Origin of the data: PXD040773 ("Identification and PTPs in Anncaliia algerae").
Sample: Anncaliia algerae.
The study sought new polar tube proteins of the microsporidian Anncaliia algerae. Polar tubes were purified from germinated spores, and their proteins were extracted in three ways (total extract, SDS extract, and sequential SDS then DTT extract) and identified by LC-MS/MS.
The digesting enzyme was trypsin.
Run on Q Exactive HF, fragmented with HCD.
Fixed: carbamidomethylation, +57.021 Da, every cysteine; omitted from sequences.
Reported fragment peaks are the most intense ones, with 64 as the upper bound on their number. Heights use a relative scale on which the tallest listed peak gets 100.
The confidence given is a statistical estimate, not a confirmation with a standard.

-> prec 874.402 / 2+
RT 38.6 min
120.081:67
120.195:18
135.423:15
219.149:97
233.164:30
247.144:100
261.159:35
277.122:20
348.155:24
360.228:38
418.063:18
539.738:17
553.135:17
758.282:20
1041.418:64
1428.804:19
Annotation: 758.282 [y5], 1041.418 [y7], 247.144 [b2], 360.228 [b3], 219.149 [a2], 233.164 [IF-CO internal], 261.159 [IF internal], 348.155 [FEA internal], 120.081 [Imm-F]
Proposed peptide: FVIFEAPWCQYCK
Est. probability: 90%
Alternative assignments: -
Theoretical neutral mass: 1746.7898 Da
Matched intensity: 79%
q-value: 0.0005
From protein: Thioredoxin domain-containing protein (H312_00108, A0A059F5H7)
Position in protein: 318-330
Species: Anncaliia algerae